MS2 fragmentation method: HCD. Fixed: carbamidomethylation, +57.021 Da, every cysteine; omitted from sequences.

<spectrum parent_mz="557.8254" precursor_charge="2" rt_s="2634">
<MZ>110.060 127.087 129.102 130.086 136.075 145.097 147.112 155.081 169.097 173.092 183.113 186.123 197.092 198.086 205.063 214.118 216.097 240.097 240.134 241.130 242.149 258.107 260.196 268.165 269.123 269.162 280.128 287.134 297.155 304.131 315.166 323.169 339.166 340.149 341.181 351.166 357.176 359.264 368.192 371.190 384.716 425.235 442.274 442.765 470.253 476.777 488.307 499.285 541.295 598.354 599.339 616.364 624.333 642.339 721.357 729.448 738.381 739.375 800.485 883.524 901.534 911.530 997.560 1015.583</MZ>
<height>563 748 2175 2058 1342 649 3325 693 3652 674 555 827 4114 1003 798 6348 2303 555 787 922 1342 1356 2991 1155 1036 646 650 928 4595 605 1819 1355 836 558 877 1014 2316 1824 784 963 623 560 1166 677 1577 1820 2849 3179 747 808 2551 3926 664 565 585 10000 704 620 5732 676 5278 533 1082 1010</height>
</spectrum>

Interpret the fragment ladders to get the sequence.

Precursor m/z 557.8254, charge 2+, neutral mass 1113.636 Da.

Here is the y series, read from the C-terminus and starting from water plus a proton (19.018):
y1 147.112: +128.094 = K
y2 260.196: +113.084 = L/I
y3 359.264: +99.068 = V
y4 488.307: +129.043 = E
y5 616.364: +128.057 = Q
y6 729.448: +113.084 = L/I
y7 800.485: +71.037 = A
y8 901.534: +101.049 = T
y9 1015.583: +114.049 = N
Difference between MH+ and the last y ion: 99.06 = V

Beginning at a proton (1.007), read the b ions from the N-terminus:
b2 214.118: +213.111 = a gap consistent with G + R, or N + V
b3 315.166: +101.048 = T
b5 499.285: +184.119 = a gap consistent with A + L/I

The peptide in the match is VNTALQEVLK, at 1113.639 Da by calculation. Caveat: nothing in these steps tells L from I.

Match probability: 0.99
Peak annotations: y1-H2O (129.102); y1-NH3 (130.086); internal TA-CO (145.097); y1 (147.112); internal TA-H2O (155.081); internal TA (173.092); a2 (186.123); b2-NH3 (197.092); internal NT-H2O (198.086); b2 (214.118); internal NT (216.097); internal QE-H2O (240.097); internal LQ (242.149); internal QE (258.107); y2 (260.196); internal NTA-H2O (269.123); internal NTA (287.134); b3-H2O (297.155); b3 (315.166); internal QEV-H2O (339.166); internal QEV (357.176); y3 (359.264); b4-H2O (368.192); internal LQE (371.190); y4 (488.307); b5 (499.285); y5-H2O (598.354); y5-NH3 (599.339); y5 (616.364); y6 (729.448); b7-H2O (738.381); y7 (800.485); y8-H2O (883.524); y8 (901.534); y9-H2O (997.560); y9 (1015.583)